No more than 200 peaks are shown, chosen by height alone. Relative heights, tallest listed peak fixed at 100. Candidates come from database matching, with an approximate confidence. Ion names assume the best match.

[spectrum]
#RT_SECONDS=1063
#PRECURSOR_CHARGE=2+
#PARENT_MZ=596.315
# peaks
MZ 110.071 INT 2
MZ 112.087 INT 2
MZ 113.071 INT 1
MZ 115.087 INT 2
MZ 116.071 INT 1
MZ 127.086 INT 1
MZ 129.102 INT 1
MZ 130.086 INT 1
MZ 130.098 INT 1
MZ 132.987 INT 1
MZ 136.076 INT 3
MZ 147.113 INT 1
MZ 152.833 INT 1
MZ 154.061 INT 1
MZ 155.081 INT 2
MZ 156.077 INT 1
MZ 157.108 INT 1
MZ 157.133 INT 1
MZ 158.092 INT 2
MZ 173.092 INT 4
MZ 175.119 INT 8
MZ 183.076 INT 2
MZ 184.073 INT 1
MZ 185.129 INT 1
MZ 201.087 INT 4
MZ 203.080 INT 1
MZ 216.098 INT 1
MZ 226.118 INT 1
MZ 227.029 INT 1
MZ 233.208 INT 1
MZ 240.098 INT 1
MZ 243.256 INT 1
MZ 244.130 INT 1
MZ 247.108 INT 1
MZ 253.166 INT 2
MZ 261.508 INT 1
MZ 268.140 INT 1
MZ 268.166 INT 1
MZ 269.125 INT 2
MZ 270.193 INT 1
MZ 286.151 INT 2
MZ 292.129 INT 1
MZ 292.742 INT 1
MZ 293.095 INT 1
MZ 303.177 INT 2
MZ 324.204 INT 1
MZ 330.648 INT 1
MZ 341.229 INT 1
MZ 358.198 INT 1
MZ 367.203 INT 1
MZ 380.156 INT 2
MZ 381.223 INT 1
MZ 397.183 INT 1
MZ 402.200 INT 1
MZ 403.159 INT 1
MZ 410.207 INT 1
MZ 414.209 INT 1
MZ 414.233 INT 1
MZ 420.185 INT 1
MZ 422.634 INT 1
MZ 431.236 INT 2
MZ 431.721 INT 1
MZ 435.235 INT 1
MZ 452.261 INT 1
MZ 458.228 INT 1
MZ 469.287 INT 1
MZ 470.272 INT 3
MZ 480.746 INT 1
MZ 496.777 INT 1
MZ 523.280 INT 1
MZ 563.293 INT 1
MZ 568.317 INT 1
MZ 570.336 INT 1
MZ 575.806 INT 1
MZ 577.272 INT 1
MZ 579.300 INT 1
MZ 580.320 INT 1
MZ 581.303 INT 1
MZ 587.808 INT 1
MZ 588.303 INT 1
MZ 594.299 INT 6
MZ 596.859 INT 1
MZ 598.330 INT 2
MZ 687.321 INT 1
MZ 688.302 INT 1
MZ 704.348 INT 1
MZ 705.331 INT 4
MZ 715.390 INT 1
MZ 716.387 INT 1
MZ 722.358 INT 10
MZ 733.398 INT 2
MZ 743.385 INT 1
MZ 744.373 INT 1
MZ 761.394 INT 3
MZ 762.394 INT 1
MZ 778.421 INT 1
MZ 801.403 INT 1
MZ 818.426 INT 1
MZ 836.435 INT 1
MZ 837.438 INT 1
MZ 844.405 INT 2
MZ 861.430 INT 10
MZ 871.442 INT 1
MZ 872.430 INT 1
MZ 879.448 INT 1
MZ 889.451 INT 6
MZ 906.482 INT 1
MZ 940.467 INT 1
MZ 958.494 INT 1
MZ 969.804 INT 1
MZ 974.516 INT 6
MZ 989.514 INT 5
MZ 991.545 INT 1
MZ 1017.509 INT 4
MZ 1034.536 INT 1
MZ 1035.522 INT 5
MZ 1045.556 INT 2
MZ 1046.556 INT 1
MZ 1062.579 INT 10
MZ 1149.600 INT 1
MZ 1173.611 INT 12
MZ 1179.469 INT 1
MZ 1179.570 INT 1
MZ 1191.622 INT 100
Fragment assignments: 175.119 = y1 | 303.177 = y2 | 431.236 = y3 | 594.299 = y4 | 722.358 = y5 | 991.545 = y7 | 1062.579 = y8 | 201.087 = b2 | 470.272 = b4 | 598.330 = b5 | 761.394 = b6 | 889.451 = b7 | 1017.509 = b8 | 157.108 = y1-H2O | 158.092 = y1-NH3 | 286.151 = y2-NH3 | 414.209 = y3-NH3 | 577.272 = y4-NH3 | 705.331 = y5-NH3 | 861.430 = y6-NH3 | 974.516 = y7-NH3 | 1045.556 = y8-NH3 | 523.280 = y8-NH3 2+ | 183.076 = b2-H2O | 452.261 = b4-H2O | 580.320 = b5-H2O | 581.303 = b5-NH3 | 743.385 = b6-H2O | 744.373 = b6-NH3 | 871.442 = b7-H2O | 872.430 = b7-NH3 | 173.092 = a2 | 570.336 = a5 | 733.398 = a6 | 989.514 = a8 | 1191.622 = precursor | 157.133 = internal-AL-CO | 185.129 = internal-AL | 270.193 = internal-LR | 292.129 = internal-QY | 341.229 = internal-ALR | 420.185 = internal-QYQ | 469.287 = internal-ALRQ | 112.087 = imm(R-NH3) | 136.076 = imm(Y) | 762.394 = b6 M+1 | 1046.556 = y8-NH3 M+1
Likeliest peptide: EALRQYQQR
Assignment confidence: confident, 99%
Competing matches: n/a
Modified residues: none | Formula: C50H82N18O16 | Monoisotopic mass: 1190.6156 Da | Explained intensity: 76% | Backbone bonds with an ion: 7 of 8 | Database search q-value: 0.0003 | Organism: Homo sapiens | Order not shown by the fragments: L3-R4

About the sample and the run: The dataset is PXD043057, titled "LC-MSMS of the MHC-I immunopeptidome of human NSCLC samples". In terms of species, the sample is from Homo sapiens. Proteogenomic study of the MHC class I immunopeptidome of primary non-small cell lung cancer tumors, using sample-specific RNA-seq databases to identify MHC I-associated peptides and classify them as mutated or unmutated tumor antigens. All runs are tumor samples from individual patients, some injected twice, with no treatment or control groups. Conditions of this sample: material: lung tumor tissue; clinical group: non-small cell lung carcinoma; extract: MHC class I immunoprecipitation (W6/32), eluted peptides. No protease was added before measurement. Spectra from orbitrap.